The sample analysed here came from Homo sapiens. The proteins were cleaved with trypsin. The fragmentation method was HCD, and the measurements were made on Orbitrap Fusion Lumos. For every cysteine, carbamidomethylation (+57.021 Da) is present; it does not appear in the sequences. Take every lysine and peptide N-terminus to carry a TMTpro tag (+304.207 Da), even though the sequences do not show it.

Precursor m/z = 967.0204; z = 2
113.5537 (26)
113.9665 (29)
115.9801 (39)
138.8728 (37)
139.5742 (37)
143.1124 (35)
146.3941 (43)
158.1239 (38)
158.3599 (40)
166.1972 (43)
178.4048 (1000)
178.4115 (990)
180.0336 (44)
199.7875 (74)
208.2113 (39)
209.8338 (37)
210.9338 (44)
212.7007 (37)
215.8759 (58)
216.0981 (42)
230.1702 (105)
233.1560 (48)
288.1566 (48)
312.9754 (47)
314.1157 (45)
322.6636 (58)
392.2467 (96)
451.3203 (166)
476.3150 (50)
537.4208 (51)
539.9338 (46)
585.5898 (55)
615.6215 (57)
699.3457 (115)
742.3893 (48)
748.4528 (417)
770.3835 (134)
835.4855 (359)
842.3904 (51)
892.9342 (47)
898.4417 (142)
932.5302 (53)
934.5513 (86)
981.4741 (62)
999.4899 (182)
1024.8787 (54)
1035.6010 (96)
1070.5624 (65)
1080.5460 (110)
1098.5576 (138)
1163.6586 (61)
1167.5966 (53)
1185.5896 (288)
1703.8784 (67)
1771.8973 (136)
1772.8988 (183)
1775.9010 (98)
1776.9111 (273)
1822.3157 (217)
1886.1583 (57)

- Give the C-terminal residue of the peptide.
  It is lysine (K).

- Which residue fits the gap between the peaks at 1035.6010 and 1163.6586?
  The residue matching the gap of 128.0576 is glutamine (Q), residue mass 128.0586.

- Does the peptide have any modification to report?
  Nope.

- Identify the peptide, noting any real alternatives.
  #1 SCFAQTVSPAEK, probability 99%

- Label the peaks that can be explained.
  [(288.16, "int TVS"), (392.25, "b1"), (451.32, "y1"), (699.35, "b3"), (742.39, "a4"), (748.45, "y4"), (770.38, "b4"), (835.49, "y5"), (898.44, "b5"), (934.55, "y6"), (981.47, "b6-H2O"), (999.49, "b6"), (1035.60, "y7"), (1070.56, "a7"), (1080.55, "b7-H2O"), (1098.56, "b7"), (1163.66, "y8"), (1185.59, "b8")]

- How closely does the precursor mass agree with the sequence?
  From the calculated m/z, 967.0209, an error of -0.5 ppm follows.

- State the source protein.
  Fascin (FSCN1, Q16658), residues 120 to 131.

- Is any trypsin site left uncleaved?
  None.